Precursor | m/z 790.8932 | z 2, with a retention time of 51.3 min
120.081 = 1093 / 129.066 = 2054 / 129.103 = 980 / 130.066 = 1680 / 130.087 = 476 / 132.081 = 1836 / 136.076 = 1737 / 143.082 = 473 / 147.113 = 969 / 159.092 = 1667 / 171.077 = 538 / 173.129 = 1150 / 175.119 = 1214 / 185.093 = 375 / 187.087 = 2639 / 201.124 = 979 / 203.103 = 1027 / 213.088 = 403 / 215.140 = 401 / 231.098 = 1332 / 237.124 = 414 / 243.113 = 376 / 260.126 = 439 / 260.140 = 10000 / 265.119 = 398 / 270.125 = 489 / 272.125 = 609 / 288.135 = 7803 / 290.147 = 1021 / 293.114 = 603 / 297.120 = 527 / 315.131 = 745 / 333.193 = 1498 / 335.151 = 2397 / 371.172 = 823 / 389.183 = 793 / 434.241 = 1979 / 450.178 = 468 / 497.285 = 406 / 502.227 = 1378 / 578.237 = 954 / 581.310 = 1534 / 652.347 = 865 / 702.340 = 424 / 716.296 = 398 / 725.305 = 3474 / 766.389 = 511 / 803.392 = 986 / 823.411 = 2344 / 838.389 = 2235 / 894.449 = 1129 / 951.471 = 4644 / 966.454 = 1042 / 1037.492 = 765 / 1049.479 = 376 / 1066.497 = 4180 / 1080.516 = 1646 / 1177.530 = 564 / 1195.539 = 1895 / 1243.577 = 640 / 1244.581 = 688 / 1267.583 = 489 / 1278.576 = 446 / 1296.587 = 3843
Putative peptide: SLLTEAYTTVPDDR
Confidence: 90%
Monoisotopic mass: 1579.7730 Da | Bonds covered: 9 of 13 | Neutral mass: 1579.772 Da | Residues whose order the peaks leave open: S1-L2, T4-E5, T9-V10, P11-D12
What each peak is:
| m/z | ion |
|---|---|
| 136.076 | immonium Y |
| 173.129 | a2 |
| 175.119 | y1 |
| 201.124 | b2 |
| 290.147 | y2 |
| 502.227 | y4 |
| 702.340 | y6 |
| 803.392 | y7 |
| 966.454 | y8 |
| 1037.492 | y9 |
| 1267.583 | y11 |

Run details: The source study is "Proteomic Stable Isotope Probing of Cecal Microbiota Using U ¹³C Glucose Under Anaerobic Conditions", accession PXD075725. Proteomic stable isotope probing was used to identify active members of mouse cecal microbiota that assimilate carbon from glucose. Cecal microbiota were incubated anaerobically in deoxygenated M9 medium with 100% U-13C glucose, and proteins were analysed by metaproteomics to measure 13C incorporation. Conditions of this sample: organism: mouse cecal microbiota; treatment: 100% U-13C glucose labelling; medium: deoxygenated M9 medium with 0.3 g/L sodium thioglycolate; setting: anaerobic incubation. Digestion protease: trypsin. Note that the data were acquired on Orbitrap Fusion Lumos with HCD fragmentation.